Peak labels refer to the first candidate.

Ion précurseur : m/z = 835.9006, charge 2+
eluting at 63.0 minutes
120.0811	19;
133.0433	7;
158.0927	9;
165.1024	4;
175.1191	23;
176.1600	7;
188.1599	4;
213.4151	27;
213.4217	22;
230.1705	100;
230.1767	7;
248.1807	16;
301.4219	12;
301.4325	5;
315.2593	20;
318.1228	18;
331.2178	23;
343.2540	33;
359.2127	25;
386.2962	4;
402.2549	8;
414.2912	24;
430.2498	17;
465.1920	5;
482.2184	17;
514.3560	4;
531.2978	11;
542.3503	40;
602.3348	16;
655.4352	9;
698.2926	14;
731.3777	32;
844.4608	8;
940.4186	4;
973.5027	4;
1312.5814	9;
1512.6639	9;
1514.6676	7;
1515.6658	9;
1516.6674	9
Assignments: 175.1191 y1 +R, 482.2184 y3 +FC(+57.02), 698.2926 y5 +SE, 940.4186 y7 +LE, 1312.5814 y11, 359.2127 b1 +(+229.16)-E, 430.2498 b2 +A, 531.2978 b3 +T, 602.3348 b4 +A, 731.3777 b5 +E, 844.4608 b6 +L, 973.5027 b7 +E, 158.0927 y1-NH3, 318.1228 y2-NH3, 465.1920 y3-NH3, 331.2178 a1, 402.2549 a2, 120.0811 immonium F, 133.0433 immonium C(cam), 230.1705 whole tag
Likeliest peptide: (+229.16)-EATAELESEFC(+57.02)R (confidence 0.99)
Elemental formula: C67[13C]4H112N17[15N]O26S
Error: +2.8 ppm
Matched intensity: 58%
From protein: Ankyrin repeat domain-containing protein 26 (Ankrd26, Q811D2)
Organism: Mus musculus
Observed mass: 1669.787 Da
Stretches of unproven order: S8-E9, F10-C11

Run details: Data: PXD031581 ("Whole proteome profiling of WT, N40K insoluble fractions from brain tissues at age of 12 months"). Biological source: Mus musculus. Sample conditions: run type: fraction series; material: hippocampus; time: 12 months of age; extract: RIPA-insoluble fraction (8 M urea, 2% SDS); tmt mix: wild type and N40K transgenic; fraction: 15. The protease here was trypsin. Instrument used: Q Exactive HF. Fragmentation used: HCD.